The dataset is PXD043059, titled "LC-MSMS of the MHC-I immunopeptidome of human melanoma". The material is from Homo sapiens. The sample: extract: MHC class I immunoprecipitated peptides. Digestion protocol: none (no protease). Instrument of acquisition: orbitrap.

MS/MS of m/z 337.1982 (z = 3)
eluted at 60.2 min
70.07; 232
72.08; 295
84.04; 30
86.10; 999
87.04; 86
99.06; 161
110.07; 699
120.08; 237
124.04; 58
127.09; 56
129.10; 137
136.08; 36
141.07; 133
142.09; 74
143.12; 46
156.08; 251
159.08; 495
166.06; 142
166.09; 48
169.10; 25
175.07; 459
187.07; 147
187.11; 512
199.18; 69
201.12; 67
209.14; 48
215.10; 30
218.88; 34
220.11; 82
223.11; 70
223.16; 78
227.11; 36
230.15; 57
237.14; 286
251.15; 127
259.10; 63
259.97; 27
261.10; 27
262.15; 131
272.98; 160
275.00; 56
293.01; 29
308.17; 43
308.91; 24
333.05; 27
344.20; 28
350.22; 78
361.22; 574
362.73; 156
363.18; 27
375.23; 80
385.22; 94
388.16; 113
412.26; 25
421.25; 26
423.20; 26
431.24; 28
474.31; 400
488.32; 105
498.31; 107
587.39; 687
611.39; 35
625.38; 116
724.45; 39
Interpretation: DAVHLISRV 99%
PTMs: none
Elemental formula: C44H76N14O13
Precursor error: +1.1 ppm
Bond coverage: 5 of 8
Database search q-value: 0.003
Protein: Disintegrin and metalloproteinase domain-containing protein 23 (ADAM23, O75077)
Location: 384-392
Taxon: Homo sapiens
Neutral mass: 1008.573 Da
Order not shown by the fragments: D1-A2, S7-V9
Assignments:
m/z 361.22: y3
m/z 474.31: y4
m/z 587.39: y5
m/z 724.45: y6
m/z 362.73: y6 2+
m/z 412.26: y7 2+
m/z 187.07: b2
m/z 423.20: b4
m/z 344.20: y3-NH3
m/z 159.08: a2
m/z 201.12: internal-IS
m/z 209.14: internal-VH-CO
m/z 223.16: internal-HL-CO
m/z 237.14: internal-VH
m/z 251.15: internal-HL
m/z 308.17: internal-AVH
m/z 350.22: internal-VHL
m/z 421.25: internal-AVHL
m/z 72.08: immonium V
m/z 86.10: immonium L/I
m/z 110.07: immonium H